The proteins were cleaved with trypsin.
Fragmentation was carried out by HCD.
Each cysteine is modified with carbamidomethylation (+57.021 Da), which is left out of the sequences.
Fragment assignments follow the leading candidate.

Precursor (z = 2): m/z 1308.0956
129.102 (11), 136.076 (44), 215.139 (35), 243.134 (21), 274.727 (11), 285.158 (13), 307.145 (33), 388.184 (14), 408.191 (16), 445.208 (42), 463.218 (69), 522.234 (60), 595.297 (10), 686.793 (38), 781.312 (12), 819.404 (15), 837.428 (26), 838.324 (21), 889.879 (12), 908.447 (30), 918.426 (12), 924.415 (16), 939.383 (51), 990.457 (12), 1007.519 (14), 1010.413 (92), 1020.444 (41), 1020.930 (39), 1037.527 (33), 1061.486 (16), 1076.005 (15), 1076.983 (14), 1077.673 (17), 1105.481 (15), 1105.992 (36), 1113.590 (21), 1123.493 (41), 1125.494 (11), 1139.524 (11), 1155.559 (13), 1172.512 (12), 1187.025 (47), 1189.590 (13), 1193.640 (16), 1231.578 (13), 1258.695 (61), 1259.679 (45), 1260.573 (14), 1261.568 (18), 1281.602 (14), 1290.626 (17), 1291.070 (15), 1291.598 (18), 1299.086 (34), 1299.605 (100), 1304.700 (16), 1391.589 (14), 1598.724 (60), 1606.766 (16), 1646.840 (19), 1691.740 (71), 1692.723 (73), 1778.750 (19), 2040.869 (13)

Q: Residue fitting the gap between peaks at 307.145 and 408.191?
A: Between the peaks lies a gap of 101.046, matching threonine (T), for which the residue mass is 101.048.

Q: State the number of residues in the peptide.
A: Residues: 24.

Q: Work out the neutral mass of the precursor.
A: 2614.177 Da, the result of (m/z minus 1.00728) times 2.

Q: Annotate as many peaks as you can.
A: 307.145: y2 +CK; 408.191: y3 +T; 522.234: y4 +N; 781.312: y7 +SGD; 838.324: y8 +G; 939.383: y9 +T; 1010.413: y10 +A; 1123.493: y11 +I; 1260.573: y12 +H; 1691.740: y16; 1778.750: y17 +S; 889.879: y17^2+; 1020.444: y19^2+ +NF; 1076.983: y20^2+ +I; 1105.481: y21^2+ +G; 1187.025: y22^2+ +Y; 243.134: b2 +EI; 463.218: b4 +YG; 837.428: b7 +INF; 129.102: y1-H2O; 388.184: b3-H2O; 445.208: b4-H2O; 819.404: b7-H2O; 215.139: a2; 1299.086: prec-H2O^2+; 136.076: Y immonium; 1105.992: y21^2+ 13C; 1261.568: y12 13C

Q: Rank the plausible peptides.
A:
1) EIYGINFSPNGYHIATGSGDNTCK | near certain

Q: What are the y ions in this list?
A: y2, y3, y4, y7, y8, y9, y10, y11, y12, y16, y17, y19, y20, y21 and y22.

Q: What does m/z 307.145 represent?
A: You are looking at y2 at m/z 307.145, which corresponds to the last 2 residues (CK), charge 1+.

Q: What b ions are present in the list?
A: b2, b4 and b7.

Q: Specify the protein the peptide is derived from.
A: U4/U6 small nuclear ribonucleoprotein Prp4 (PRPF4, O43172), residues 409 to 432.